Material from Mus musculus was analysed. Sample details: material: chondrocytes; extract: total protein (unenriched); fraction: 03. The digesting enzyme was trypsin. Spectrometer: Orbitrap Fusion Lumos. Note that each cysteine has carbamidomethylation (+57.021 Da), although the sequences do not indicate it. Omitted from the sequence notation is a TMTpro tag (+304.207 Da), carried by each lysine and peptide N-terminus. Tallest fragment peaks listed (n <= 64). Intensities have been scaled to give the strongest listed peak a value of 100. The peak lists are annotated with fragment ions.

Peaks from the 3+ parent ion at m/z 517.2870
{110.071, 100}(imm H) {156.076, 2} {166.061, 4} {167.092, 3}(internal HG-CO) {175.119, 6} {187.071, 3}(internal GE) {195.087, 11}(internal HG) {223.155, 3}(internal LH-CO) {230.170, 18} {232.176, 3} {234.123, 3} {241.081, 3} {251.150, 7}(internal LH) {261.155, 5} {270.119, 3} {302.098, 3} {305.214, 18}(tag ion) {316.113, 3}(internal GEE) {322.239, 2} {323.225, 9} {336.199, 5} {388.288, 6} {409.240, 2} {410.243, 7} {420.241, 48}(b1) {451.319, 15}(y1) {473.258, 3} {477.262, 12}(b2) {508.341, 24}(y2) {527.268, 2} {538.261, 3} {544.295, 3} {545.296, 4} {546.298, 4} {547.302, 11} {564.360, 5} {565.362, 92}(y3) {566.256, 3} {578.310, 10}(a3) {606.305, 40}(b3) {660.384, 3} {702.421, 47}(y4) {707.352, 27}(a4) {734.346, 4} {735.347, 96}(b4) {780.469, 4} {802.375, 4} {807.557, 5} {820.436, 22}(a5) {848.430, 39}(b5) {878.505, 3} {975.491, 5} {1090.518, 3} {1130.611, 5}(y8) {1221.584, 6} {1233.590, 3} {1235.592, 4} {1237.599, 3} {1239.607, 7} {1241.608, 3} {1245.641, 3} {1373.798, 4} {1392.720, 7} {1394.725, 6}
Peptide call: N(deam)GEELHGGK - 99%
PTMs: deamidation on N1
Molecular formula: C54[13C]14H110N14[15N]4O22
Theoretical neutral mass: 1548.8393 Da
Intensity explained: 76%
Cleavages seen: 8 of 8
Protein: Vacuolar protein sorting-associated protein 35 (Vps35, Q9EQH3)
Position in protein: 686-694